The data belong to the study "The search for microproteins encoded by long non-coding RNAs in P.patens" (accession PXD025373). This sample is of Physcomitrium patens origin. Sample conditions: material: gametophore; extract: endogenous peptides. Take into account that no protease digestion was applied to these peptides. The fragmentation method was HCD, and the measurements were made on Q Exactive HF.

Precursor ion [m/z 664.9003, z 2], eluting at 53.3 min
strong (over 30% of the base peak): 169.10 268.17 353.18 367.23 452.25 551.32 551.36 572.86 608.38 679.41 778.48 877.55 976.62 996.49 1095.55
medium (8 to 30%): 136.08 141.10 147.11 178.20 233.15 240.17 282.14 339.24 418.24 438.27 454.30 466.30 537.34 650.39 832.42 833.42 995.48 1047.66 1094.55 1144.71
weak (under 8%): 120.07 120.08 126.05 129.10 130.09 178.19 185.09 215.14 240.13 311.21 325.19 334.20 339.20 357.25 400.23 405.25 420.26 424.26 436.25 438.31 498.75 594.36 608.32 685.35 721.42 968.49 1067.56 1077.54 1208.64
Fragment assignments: y_1-H2O at 129.10; y_1-NH3 at 130.09; internal AP-CO at 141.10; y_1 at 147.11; internal AP at 169.10; b_2 at 185.09; internal APA at 240.13; internal PAV at 268.17; b_3 at 282.14; a_4 at 325.19; internal APAV at 339.20; y_3-H2O at 339.24; b_4 at 353.18; y_3 at 357.25; internal PAVV at 367.23; internal PPPI at 405.25; a_5 at 424.26; b_5 at 452.25; y_4 at 454.30; internal PAVVV at 466.30; internal PAVVVA at 537.34; b_6 at 551.32; y_5 at 551.36; y_12 2+ at 572.86; y_6 at 608.38; b_7 at 650.39; y_7 at 679.41; b_8 at 721.42; y_8 at 778.48; y_9 at 877.55; y_10 at 976.62; y_11 at 1047.66; y_12 at 1144.71
Match: (+42.01)-AAPAVVVAGPPPIK
ID confidence: high, 99%
Chemical formula: C63H105N15O16
Precursor mass error: -0.2 ppm
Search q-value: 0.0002
Measured neutral mass: 1327.786 Da
Residues whose order the peaks leave open: A1-A2, P12-I13